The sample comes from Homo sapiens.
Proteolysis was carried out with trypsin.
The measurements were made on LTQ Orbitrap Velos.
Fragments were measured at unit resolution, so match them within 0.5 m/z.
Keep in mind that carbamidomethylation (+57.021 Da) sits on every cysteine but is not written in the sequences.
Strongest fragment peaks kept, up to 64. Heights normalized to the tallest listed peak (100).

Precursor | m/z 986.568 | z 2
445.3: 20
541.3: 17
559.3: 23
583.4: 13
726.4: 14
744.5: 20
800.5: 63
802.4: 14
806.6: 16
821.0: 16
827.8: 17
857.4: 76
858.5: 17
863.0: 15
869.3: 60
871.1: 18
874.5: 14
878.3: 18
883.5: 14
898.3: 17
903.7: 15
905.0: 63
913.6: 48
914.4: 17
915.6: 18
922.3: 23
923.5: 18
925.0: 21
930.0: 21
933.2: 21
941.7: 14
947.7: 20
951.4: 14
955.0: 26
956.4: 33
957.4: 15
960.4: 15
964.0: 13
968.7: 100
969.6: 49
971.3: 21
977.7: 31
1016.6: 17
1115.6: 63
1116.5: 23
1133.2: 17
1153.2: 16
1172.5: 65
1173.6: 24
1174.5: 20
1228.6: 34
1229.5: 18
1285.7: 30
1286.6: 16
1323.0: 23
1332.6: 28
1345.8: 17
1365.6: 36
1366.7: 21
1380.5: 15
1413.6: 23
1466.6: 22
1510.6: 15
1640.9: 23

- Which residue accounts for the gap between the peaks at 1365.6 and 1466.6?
  The gap is 101.0, which matches threonine (T), residue mass 101.0.

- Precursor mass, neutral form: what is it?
  Taking the proton mass 1.00728 off the m/z and then multiplying by 2 gives 1971.121 Da.

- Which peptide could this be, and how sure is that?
  KTLYTHIVTDIKNINAK
Probability correct: 99%
Alternatives: nothing close

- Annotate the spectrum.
  857.4 b7 | 1172.5 b10 | 1115.6 y10 | 800.5 y7 | 913.6 b16 2+ or y16-H2O 2+ | 1365.6 y12 | 1228.6 y11 | 956.4 b8 | 977.7 p-H2O 2+ | 1285.7 b11 | 1173.6 b10 iso1 | 1413.6 b12 | 1116.5 y10 iso1 | 559.3 y5 | 1640.9 b14 | 1466.6 y13 | 1366.7 y12 iso1 | 744.5 b6 | 445.3 y4 | 1229.5 y11 iso1 | 915.6 y8 | 541.3 y5-H2O | 858.5 b7 iso1 | 1016.6 y9 | 1286.6 b11 iso1 | 821.0 b14 2+ | 957.4 b8 iso1 | 726.4 b6-H2O

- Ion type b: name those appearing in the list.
  b6, b7, b8, b10, b11, b12 and b14.

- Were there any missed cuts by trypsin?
  Yes: after K1 and K12 (2 in all).

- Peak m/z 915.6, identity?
  Peak at m/z 915.6, assigned y8: the last 8 residues (DIKNINAK), charge 1+.